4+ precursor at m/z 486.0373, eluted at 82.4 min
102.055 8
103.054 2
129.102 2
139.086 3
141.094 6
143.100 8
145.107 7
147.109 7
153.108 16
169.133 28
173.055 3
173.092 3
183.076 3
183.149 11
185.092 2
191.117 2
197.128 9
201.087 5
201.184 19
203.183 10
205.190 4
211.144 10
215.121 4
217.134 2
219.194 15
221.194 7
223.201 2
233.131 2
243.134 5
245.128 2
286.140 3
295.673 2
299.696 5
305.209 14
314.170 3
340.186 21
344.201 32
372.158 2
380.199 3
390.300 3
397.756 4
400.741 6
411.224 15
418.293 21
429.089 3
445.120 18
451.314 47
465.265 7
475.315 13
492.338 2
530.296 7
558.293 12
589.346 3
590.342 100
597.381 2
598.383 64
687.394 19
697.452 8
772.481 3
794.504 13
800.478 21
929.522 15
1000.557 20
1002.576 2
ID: (+304.21)-LGDPLEAFPVFK(+304.21)
Conf.: 99%
Close rivals: -
Calculated monoisotopic mass: 1940.1233 Da
Precursor mass error: -1.6 ppm
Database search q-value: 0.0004
Observed mass: 1940.120 Da
Residues whose order the peaks leave open: none
Matched peaks:
451.314	y1
598.383	y2
299.696	y2^2
697.452	y3
794.504	y4
397.756	y4^2
418.293	b1
475.315	b2
590.342	b3
687.394	b4
800.478	b5
929.522	b6
1000.557	b7
390.300	a1
772.481	a5
169.133	int(PV-CO)
173.055	int(GD)
173.092	int(EA-CO)
183.076	int(EA-H2O)
183.149	int(PL-CO)
197.128	int(PV)
201.087	int(EA)
211.144	int(PL)
217.134	int(FP-CO)
243.134	int(LE)
245.128	int(FP)
314.170	int(LEA)
340.186	int(PLE)
344.201	int(FPV)
411.224	int(PLEA)
558.293	int(PLEAF)
102.055	immonium E
305.209	intact tag

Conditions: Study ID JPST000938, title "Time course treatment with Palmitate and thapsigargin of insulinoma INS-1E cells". The biological material was derived from Rattus rattus. The sample: material: INS-1E insulinoma cells; strain: INS-1E. Proteins were cut into peptides with trypsin. Instrument: LTQ Orbitrap Velos (fragmentation by HCD).